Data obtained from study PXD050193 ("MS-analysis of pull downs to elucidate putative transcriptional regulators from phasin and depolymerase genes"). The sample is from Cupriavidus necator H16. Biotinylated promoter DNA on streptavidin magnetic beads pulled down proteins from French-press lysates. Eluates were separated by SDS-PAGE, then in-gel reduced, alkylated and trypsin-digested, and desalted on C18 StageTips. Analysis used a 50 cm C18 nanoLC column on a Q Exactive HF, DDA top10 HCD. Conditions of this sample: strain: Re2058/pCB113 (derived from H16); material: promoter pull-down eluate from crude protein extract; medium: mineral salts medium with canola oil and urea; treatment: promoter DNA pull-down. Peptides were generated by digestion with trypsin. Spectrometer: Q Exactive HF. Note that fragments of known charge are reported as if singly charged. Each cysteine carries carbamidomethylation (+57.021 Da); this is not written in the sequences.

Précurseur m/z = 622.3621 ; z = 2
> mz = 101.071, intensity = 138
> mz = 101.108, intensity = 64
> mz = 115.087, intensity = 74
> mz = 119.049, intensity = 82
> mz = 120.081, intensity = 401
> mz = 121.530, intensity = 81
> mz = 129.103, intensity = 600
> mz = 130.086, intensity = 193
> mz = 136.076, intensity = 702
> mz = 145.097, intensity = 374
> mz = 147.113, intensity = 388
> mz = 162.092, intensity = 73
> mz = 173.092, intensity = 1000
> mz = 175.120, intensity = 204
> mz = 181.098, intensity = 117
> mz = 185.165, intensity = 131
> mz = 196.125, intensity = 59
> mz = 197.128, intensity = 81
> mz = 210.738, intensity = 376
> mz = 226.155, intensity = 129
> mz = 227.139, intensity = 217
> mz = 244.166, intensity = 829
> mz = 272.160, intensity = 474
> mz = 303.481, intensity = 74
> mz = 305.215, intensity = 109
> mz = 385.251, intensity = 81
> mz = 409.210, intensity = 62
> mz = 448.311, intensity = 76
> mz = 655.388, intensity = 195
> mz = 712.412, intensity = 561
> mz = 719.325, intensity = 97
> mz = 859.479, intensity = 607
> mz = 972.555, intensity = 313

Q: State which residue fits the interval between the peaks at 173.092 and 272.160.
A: The match is valine (V): gap 99.068, residue mass 99.068.

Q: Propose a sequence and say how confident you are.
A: TAVLFGPANVVR
Chance of being right: 0.99

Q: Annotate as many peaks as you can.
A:
173.092: b(2)
244.166: a(3)
859.479: y(8)
712.412: y(7)
272.160: b(3)
120.081: Imm-F
145.097: a(2)
972.555: y(9)
175.120: y(1)
655.388: y(6)

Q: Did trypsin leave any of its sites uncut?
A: Missed cleavages: none.